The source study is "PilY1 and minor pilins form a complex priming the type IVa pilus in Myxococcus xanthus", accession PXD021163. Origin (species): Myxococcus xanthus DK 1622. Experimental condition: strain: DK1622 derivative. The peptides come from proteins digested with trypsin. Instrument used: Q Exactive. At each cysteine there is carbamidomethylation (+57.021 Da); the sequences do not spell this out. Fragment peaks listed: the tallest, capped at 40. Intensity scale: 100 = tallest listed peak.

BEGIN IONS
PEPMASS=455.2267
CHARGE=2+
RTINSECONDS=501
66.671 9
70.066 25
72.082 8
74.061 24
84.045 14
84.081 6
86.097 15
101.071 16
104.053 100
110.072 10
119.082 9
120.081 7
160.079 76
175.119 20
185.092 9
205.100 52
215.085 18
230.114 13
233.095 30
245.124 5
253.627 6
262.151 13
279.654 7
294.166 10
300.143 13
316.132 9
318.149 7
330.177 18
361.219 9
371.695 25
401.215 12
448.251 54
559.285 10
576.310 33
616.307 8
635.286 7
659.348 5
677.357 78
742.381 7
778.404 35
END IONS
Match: MTTQSVSR
Assignment confidence: 0.99
PTMs: none
Elemental formula: C35H64N12O14S
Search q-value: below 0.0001
Protein's organism: Myxococcus xanthus
Neutral mass: 908.439 Da
Order taken from the database: none
Assignments:
mz,ion
104.053,Imm-M
677.357,y6
448.251,y4
205.100,a2
778.404,y7
576.310,y5
233.095,b2
74.061,Imm-T
175.119,y1
330.177,y6-H2O++
215.085,b2-H2O
101.071,Imm-Q
84.045,Imm-Q-NH3
230.114,internal TQ
262.151,y2
559.285,y5-NH3
316.132,b3-H2O
361.219,y3
72.082,Imm-V
279.654,y5-H2O++
659.348,y6-H2O
245.124,y2-NH3